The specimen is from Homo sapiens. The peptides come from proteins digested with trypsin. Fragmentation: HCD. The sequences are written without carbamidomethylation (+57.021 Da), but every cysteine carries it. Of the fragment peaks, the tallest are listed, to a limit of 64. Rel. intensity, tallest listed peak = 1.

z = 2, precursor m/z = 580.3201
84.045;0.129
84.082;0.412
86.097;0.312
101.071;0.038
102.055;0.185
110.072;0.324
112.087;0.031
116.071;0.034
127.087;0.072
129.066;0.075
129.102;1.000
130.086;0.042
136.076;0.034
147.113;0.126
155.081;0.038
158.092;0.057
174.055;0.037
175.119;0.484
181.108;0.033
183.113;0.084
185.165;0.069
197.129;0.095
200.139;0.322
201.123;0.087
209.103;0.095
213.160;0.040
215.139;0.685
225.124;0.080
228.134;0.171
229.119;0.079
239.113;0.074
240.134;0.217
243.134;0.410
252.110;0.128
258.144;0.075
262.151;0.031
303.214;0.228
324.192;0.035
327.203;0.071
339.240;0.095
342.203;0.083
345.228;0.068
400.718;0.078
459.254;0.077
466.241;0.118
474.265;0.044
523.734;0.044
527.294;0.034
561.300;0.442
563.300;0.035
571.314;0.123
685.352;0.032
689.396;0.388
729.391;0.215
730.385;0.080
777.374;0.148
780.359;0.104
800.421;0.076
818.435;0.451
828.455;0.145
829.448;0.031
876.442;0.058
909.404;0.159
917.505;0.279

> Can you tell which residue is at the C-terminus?
Arginine (R)

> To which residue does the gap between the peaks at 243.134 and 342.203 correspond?
The two peaks differ by 99.069; this matches valine (V), residue mass 99.068.

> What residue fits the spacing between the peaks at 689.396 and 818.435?
The spacing of 129.039 matches glutamate (E), whose residue mass is 129.043.

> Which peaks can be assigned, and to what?
215.139 a2, 175.119 y1, 818.435 y7, 561.300 y5, 84.082 K-NH3 immonium, 243.134 b2, 689.396 y6, 86.097 L/I immonium, 917.505 y8, 240.134 int. EK-H2O, 102.055 a1, 84.045 E-H2O immonium, 571.314 precursor-H2O^2+, 201.123 int. VE-CO, 342.203 b3, 225.124 b2-H2O, 229.119 int. VE, 400.718 y7-H2O^2+, 459.254 y8^2+, 800.421 y7-H2O, 258.144 int. EK, 185.165 int. LV-CO, 345.228 y3, 158.092 y1-NH3, 474.265 y4, 213.160 int. LV, 324.192 b3-H2O, 112.087 R-NH3 immonium

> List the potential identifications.
ELVEKSEAVR - firm